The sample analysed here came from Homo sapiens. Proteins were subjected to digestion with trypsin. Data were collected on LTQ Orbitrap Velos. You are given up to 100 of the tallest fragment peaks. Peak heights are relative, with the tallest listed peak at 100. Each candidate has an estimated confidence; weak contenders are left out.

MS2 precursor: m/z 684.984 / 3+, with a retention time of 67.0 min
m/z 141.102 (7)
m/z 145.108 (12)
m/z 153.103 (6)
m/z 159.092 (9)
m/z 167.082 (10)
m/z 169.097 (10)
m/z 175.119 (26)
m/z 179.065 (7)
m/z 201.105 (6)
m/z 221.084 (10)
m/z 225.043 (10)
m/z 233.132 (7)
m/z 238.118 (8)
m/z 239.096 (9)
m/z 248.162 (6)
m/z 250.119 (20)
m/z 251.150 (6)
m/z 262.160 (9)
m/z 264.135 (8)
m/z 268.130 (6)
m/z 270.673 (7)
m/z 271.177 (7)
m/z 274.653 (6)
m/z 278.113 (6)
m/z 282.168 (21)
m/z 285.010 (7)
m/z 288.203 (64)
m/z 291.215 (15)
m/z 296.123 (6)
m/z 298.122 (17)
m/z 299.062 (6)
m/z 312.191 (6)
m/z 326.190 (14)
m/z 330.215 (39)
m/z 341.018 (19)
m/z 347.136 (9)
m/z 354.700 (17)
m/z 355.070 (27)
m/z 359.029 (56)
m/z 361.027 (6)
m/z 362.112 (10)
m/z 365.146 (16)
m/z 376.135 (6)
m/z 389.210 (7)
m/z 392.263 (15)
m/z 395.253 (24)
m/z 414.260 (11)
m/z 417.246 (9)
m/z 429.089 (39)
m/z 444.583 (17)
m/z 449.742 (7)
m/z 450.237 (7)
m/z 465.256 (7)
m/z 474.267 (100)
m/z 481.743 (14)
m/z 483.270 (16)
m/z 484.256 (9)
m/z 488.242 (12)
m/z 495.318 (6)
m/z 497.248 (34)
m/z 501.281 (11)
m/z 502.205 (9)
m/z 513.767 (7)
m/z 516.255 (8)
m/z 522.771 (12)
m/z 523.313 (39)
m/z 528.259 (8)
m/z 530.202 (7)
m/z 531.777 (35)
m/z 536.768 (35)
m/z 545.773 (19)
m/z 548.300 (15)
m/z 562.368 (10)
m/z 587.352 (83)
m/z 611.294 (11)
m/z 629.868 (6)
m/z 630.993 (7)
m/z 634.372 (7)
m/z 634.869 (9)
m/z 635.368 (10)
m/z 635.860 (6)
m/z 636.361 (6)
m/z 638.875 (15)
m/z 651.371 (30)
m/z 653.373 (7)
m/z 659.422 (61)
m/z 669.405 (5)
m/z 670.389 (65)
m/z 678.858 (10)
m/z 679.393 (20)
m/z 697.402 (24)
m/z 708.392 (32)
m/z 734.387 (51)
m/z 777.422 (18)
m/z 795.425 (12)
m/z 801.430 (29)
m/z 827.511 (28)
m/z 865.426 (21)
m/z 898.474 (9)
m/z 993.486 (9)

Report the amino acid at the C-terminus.
Arginine, symbol R.

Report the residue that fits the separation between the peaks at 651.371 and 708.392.
The gap equals 57.021 and corresponds to glycine (G), which has a residue mass of 57.021.

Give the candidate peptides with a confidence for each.
[iTRAQ4plex]-HLQQGSES[Phospho]PMM[Oxidation]IGELR
Posterior probability: 85%
Lower-ranked matches: [iTRAQ4plex]-HLQQGSES[Phospho]PM[Oxidation]MIGELR (confidence 10%); [iTRAQ4plex]-HLQQGS[Phospho]ESPMM[Oxidation]IGELR (confidence 5%)
The site of the modification is ambiguous.

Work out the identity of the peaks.
- whole tag, 145.108
- y1, 175.119
- b3^2+, 262.160
- y2-NH3, 271.177
- b1, 282.168
- y2, 288.203
- b4^2+, 326.190
- b5^2+, 354.700
- internal-PMM[Oxidation], 376.135
- b6-H2O^2+, 389.210
- b2, 395.253
- y3, 417.246
- y8-CH4SO^2+, 449.742
- y8-CH4SO^2+ 13C, 450.237
- y4, 474.267
- y8^2+, 481.743
- a3, 495.318
- b8-H3PO4^2+, 497.248
- y9-H3PO4^2+, 516.255
- b3, 523.313
- b9-H3PO4^2+, 545.773
- y5, 587.352
- b10-H3PO4^2+, 611.294
- b4, 651.371
- y6-CH4SO, 670.389
- b5, 708.392
- y6, 734.387
- b6, 795.425
- y7-CH4SO, 801.430
- y7, 865.426
- y8-CH4SO, 898.474
- b8-H3PO4, 993.486

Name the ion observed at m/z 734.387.
m/z 734.387 is identified as y6, representing the last 6 residues (MIGELR), charge 1+.

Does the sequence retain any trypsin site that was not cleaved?
No, none.

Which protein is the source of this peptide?
Ubiquitin carboxyl-terminal hydrolase 24 (USP24, Q9UPU5), residues 2597 to 2612.

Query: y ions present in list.
y1, y2, y3, y4, y5, y6, y7 and y8.